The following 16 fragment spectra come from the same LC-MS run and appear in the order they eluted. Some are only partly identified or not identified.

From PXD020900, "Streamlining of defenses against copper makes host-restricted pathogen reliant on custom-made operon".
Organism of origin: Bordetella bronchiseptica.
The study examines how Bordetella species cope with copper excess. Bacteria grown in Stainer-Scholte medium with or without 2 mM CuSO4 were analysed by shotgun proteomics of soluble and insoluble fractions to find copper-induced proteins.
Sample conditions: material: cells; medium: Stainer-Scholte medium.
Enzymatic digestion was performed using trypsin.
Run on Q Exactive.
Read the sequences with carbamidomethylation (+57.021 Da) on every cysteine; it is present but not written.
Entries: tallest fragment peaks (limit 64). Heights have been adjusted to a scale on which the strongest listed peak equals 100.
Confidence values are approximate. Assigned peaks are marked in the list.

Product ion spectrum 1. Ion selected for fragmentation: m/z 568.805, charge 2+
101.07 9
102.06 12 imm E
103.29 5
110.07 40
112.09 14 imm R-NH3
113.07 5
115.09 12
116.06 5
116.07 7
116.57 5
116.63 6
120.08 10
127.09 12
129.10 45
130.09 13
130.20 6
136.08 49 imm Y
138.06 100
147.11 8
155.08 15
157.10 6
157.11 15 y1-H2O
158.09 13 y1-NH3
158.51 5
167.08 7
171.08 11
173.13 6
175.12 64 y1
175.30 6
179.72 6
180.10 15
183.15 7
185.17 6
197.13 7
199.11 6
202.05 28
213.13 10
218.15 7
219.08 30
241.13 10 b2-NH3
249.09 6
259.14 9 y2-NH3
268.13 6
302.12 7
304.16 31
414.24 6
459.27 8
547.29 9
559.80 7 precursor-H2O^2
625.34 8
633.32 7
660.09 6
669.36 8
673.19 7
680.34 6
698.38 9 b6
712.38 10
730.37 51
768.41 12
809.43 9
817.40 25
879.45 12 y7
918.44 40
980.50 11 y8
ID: RTPITEYTR 85%
Stretches of unproven order: P3-E6, Y7-T8

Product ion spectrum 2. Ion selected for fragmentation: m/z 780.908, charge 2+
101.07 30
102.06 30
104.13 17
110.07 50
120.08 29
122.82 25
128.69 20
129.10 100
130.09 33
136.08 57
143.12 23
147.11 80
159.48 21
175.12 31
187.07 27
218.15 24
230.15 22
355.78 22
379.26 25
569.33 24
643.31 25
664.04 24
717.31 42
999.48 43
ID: not identified

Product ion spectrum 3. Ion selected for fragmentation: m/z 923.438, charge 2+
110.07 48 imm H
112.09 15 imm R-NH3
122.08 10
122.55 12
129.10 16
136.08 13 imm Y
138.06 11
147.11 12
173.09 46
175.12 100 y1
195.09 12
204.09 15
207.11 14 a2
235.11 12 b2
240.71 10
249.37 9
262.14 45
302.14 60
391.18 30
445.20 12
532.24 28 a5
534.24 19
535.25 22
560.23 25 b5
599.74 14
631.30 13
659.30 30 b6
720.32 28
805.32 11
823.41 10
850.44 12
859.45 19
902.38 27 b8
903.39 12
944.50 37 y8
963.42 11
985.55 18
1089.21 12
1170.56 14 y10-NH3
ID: AYMGHVQDNAEEAVRR 90%
Stretches of unproven order: A1-Y2, M3-H5, Q7-D8, N9-R15

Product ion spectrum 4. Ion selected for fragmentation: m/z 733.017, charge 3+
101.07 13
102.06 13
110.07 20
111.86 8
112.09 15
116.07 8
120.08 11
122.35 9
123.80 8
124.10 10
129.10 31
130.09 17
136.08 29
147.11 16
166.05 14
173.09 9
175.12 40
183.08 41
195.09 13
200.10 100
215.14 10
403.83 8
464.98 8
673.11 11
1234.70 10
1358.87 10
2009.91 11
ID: not identified

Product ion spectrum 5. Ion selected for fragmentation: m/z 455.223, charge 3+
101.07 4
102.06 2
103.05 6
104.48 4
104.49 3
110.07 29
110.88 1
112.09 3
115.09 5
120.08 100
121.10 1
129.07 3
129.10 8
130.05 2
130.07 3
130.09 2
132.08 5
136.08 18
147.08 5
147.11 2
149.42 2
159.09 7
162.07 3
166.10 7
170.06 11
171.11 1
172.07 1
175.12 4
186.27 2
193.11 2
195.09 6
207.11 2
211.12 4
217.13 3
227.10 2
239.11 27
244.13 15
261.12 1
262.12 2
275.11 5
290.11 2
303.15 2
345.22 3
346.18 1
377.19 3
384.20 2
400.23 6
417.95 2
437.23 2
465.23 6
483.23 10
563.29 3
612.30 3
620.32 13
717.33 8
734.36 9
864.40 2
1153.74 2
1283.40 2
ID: not identified

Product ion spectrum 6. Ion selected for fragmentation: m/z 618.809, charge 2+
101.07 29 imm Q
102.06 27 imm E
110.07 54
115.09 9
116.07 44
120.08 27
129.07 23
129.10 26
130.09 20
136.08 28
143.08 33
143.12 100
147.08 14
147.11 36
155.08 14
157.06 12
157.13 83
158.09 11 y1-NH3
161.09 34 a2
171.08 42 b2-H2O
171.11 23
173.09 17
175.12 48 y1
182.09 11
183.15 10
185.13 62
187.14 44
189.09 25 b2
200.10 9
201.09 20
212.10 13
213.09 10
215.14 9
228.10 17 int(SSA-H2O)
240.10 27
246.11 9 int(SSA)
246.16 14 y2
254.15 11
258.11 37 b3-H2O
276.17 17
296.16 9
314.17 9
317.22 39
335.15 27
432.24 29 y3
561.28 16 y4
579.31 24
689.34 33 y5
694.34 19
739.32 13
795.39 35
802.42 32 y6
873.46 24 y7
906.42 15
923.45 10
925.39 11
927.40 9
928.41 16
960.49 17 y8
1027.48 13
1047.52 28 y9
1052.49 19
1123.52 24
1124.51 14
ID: STSSALQEWAR at M+1 90%
Stretches of unproven order: S1-T2

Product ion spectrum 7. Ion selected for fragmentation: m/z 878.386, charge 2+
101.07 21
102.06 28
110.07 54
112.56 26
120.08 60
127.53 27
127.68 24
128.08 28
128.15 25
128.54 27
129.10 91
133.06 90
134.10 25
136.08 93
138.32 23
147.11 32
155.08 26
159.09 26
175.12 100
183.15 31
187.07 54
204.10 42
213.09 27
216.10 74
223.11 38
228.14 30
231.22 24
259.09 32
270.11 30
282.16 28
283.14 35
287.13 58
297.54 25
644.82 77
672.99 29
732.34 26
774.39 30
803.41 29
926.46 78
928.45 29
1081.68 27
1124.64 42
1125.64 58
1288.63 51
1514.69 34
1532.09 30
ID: unidentified

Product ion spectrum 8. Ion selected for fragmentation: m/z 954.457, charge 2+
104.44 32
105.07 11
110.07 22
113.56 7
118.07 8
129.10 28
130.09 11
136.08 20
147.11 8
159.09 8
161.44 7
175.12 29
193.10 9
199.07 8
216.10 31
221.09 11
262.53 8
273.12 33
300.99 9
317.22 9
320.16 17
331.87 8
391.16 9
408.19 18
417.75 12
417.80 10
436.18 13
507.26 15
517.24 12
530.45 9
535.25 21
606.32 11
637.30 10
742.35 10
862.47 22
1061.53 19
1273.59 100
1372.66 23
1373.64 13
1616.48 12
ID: not identified
A peptide near this m/z would explain some peaks: SQGYVVPDAFTHGSSAQR/2 at m/z 953.96, with 175.12 (y1), 216.10 (b2), 273.12 (b3), 436.18 (b4), 535.25 (b5), 1273.59 (y12), 1372.66 (y13)

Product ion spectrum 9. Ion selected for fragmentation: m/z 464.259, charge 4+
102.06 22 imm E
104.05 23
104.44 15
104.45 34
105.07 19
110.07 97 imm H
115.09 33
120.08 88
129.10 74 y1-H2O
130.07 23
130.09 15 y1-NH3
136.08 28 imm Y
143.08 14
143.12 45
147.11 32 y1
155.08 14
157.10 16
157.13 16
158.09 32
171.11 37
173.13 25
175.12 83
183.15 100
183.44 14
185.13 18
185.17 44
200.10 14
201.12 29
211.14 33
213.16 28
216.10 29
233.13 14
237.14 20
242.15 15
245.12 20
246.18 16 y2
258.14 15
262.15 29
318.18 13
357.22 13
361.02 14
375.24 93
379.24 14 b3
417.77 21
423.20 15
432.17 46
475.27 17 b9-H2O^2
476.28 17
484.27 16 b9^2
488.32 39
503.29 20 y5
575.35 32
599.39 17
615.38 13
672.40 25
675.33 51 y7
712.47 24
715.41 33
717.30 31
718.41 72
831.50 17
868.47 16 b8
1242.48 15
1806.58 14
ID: HKIPYGATVLVGDGEAVK 90%
Stretches of unproven order: H1-I3, P4-T8, L10-V11, G12-D13, G14-A16
Probably co-isolated: MYHVGEPSILSR/3 at m/z 463.57, with 175.12 (y1), 262.15 (y2), 375.24 (y3), 432.17 (b3), 488.32 (y4), 575.35 (y5), 672.40 (y6), 717.30 (b6)

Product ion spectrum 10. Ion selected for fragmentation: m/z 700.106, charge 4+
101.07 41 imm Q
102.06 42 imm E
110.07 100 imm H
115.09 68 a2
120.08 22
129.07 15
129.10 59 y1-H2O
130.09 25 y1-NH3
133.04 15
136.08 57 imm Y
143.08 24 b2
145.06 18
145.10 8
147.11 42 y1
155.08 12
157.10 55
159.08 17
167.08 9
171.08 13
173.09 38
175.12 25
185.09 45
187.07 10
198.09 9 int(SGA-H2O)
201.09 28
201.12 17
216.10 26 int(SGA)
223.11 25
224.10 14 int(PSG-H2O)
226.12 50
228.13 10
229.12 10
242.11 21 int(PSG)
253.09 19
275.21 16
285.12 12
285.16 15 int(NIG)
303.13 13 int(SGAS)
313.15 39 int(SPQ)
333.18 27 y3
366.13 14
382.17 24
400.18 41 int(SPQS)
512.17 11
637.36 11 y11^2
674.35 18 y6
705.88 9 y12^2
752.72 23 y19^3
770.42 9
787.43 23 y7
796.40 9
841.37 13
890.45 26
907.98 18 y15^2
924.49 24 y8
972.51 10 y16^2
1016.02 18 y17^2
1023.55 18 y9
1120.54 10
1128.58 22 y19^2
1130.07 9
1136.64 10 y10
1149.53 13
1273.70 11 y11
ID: AAPSGASPQSEYIQHHLVHLNNIGEK 99%
Stretches of unproven order: P3-S7, P8-Q9, Y12-Q14, N21-I23, G24-E25

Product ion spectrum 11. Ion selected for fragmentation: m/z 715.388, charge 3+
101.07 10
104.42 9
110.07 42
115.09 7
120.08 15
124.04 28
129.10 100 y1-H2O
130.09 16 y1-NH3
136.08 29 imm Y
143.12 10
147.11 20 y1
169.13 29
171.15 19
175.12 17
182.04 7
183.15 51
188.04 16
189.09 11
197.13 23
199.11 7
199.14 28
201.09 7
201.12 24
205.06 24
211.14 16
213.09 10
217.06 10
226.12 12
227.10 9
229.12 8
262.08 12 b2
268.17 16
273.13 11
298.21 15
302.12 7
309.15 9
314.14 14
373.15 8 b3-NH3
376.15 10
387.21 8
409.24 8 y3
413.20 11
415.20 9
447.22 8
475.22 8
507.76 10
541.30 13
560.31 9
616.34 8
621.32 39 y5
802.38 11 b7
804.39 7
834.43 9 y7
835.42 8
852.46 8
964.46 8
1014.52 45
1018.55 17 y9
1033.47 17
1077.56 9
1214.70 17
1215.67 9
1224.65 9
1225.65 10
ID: M[+15.9949]NKPSEVKPVALNVPDYVK 90%
Stretches of unproven order: M1-N2, K3-V7, K8-V10, A11-L12, N13-V14, P15-D16, Y17-V18

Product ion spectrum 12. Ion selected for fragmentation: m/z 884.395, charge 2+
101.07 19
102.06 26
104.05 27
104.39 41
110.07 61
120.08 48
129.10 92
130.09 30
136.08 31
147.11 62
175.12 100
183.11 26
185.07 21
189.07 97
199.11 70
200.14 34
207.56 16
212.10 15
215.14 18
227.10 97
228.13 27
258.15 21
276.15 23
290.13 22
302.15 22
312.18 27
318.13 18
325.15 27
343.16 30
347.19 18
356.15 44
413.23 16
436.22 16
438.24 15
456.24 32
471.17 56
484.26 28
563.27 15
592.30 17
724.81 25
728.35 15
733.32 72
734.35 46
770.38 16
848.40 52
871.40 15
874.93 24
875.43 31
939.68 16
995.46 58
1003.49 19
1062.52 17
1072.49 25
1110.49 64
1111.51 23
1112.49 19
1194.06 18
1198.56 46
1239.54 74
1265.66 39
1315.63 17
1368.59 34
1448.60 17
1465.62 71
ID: no peptide assigned
A peptide near this m/z would explain some peaks: QVDLIHANEALSEAEK/2 at m/z 883.95, with 147.11 (y1), 228.13 (b2), 276.15 (y2), 343.16 (b3), 347.19 (y3), 456.24 (b4), 563.27 (y5), 1198.56 (y11)

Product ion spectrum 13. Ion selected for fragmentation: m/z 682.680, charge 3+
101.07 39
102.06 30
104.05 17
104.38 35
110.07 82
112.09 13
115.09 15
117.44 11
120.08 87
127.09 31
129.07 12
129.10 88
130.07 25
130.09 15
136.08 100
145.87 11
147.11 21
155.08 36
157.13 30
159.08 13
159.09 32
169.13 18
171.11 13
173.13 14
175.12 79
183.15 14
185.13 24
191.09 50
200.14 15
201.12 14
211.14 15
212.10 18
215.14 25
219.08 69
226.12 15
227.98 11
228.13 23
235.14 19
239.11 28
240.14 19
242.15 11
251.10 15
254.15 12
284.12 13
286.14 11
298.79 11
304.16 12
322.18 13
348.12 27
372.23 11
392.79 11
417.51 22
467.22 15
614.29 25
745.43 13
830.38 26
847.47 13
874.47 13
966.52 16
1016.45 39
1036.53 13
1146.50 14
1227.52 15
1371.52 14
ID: unidentified

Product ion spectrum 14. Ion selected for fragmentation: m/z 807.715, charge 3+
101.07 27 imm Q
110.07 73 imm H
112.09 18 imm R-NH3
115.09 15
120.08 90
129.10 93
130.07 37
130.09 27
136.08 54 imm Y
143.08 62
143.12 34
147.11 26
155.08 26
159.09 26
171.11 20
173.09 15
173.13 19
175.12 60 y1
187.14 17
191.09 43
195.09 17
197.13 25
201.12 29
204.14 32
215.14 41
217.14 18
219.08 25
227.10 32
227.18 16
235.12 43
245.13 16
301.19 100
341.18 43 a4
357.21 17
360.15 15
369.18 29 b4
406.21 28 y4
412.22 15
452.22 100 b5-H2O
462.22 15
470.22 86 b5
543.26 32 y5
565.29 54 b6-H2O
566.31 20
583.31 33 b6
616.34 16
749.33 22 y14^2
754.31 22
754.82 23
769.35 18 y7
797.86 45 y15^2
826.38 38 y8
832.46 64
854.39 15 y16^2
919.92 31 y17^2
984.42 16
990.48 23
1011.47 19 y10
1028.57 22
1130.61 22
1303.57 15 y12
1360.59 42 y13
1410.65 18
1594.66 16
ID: [-17.0265]-QSGLTLMLPHGYEGQGPEHSSGR 99%
Stretches of unproven order: Q1-L4, Y12-E13, G14-Q15, P17-E18, S20-G22

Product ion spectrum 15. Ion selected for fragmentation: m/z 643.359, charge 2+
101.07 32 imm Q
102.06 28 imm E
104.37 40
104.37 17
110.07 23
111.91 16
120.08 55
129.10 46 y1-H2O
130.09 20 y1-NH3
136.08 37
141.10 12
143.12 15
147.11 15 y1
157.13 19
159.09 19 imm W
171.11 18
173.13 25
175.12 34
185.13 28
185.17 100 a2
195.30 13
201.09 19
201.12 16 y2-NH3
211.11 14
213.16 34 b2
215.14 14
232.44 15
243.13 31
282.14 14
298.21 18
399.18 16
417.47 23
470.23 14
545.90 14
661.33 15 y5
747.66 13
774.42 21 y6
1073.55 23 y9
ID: VIEAVLEWQAK 70%

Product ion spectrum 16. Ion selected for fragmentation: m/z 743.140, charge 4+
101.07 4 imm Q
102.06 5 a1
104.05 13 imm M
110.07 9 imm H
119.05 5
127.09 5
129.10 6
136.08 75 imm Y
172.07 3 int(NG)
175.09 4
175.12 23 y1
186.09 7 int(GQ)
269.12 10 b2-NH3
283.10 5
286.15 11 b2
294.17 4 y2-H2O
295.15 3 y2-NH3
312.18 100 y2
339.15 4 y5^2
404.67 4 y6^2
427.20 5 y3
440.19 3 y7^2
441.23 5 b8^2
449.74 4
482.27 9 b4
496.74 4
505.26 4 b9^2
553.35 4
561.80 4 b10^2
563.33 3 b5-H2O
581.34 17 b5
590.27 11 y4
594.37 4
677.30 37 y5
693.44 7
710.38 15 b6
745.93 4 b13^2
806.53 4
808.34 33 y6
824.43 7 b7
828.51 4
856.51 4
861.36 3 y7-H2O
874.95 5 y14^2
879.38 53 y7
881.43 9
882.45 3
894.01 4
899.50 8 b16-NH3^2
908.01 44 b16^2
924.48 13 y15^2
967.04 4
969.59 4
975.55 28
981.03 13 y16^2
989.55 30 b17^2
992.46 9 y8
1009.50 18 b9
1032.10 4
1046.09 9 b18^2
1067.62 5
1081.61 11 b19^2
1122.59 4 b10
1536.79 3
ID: ERPVVENGQIVIRPINYLAMSYDHR 99%
Stretches of unproven order: E1-R2, P3-V4, I12-R13, P14-N16